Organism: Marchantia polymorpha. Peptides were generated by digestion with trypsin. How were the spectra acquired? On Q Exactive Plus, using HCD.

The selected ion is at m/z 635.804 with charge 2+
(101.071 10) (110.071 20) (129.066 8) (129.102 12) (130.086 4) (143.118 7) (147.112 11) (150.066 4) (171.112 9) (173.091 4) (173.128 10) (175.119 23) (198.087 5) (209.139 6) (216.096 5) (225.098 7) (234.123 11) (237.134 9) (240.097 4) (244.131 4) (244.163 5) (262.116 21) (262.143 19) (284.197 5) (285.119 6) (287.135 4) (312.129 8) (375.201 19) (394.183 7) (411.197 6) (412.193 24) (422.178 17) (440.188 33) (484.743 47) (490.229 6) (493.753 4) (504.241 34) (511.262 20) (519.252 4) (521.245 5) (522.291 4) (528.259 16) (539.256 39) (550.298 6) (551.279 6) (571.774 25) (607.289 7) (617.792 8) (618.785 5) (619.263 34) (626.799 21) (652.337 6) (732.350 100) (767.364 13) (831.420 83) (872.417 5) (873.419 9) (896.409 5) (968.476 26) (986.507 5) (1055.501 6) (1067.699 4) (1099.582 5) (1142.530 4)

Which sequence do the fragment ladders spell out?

For the precursor at m/z 635.804 in charge state 2+, the neutral mass is 1269.593 Da.

In the y series, reading runs from the C-terminus and begins at water plus a proton (19.018):
y1 175.119: +156.101 = R
y3 375.201: +200.082 = tentatively A + E, order unknown
y4 504.241: +129.040 = E
y5 619.263: +115.022 = D
y6 732.350: +113.087 = L/I
y7 831.420: +99.070 = V
y8 968.476: +137.056 = H
y9 1055.501: +87.025 = S
y10 1142.530: +87.029 = S
What is left from the last y ion to MH+: 128.07 = tentatively Q, or A + G, order unknown

b series, N-terminal end first, starting from the mass of a proton (1.007):
b(n) 129.066: +128.059 = tentatively Q, or A + G, order unknown
b(n) 216.096: +87.030 = S
b(n) 440.188: +224.092 = tentatively H + S, order unknown
b(n) 539.256: +99.068 = V
b(n) 652.337: +113.081 = L/I
b(n) 767.364: +115.027 = D
b(n) 896.409: +129.045 = E
Subtract the last b ion from the whole peptide (MH+, less water): 356.18 = an open gap

Reading, N- to C-terminus: [128.059]SSHVLDE[200.082]R (unresolved stretches are given as masses). Any L could be I.

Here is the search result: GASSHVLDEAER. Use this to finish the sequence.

128.059 = GA (calculated 128.059)
200.082 = AE (calculated 200.080)
The peptide's calculated mass is 1269.595 Da.

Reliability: 99%
Peak labels:
175.119,y1
375.201,y3
504.241,y4
619.263,y5
732.350,y6
831.420,y7
968.476,y8
484.743,y8(2+)
1055.501,y9
528.259,y9(2+)
1142.530,y10
571.774,y10(2+)
607.289,y11(2+)
129.066,b2
216.096,b3
440.188,b5
539.256,b6
652.337,b7
767.364,b8
896.409,b9
287.135,y2-NH3
519.252,y9-H2O(2+)
198.087,b3-H2O
285.119,b4-H2O
422.178,b5-H2O
521.245,b6-H2O
101.071,a2
412.193,a5
511.262,a6
626.799,precursor-H2O(2+)
209.139,HV-CO internal
225.098,SH internal
237.134,HV internal
312.129,SSH internal
411.197,SSHV internal
110.071,imm. H